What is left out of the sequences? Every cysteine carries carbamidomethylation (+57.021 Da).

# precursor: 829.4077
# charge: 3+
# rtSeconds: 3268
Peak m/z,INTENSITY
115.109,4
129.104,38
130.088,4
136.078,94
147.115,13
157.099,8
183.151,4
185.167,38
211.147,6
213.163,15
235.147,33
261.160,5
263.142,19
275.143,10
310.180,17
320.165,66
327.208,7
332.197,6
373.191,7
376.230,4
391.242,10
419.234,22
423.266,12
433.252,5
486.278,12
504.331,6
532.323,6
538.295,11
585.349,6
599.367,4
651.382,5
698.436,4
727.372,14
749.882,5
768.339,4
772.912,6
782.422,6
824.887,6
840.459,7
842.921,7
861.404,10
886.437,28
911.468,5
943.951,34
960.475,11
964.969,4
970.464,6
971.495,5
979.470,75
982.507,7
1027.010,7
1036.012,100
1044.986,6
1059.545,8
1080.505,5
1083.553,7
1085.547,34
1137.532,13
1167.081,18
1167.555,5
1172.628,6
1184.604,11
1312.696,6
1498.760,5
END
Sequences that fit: {"VINACSIAGHEAYEMLGTYSATK": "highly likely"}
Elemental formula: C107H168N28O36S2; Stretches of unproven order: V1-I2, S6-E14, G17-T22
Annotation: y1-H2O 129.104, y1-NH3 130.088, Y immonium 136.078, y1 147.115, a2 185.167, b2 213.163, b3-NH3 310.180, b3 327.208, y7 727.372, y8 840.459, y18++ 964.969, y9 971.495, y19++ 1044.986, y20++ 1080.505, y21++ 1137.532
Probably co-isolated: IPFQLVVGDEEVANK (2+), giving b2 211.147, y2 261.160, y3 332.197, b4 486.278, b5 599.367, b6 698.436, y8 861.404, y9 960.475, y10 1059.545, y11 1172.628

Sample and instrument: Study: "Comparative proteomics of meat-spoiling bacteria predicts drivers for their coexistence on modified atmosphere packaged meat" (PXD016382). The sample: material: bacterial cells; medium: meat simulation medium; time: exponential growth phase. Digestion was done with trypsin. For these measurements the instrument was Q Exactive HF-X and fragmentation was done by HCD.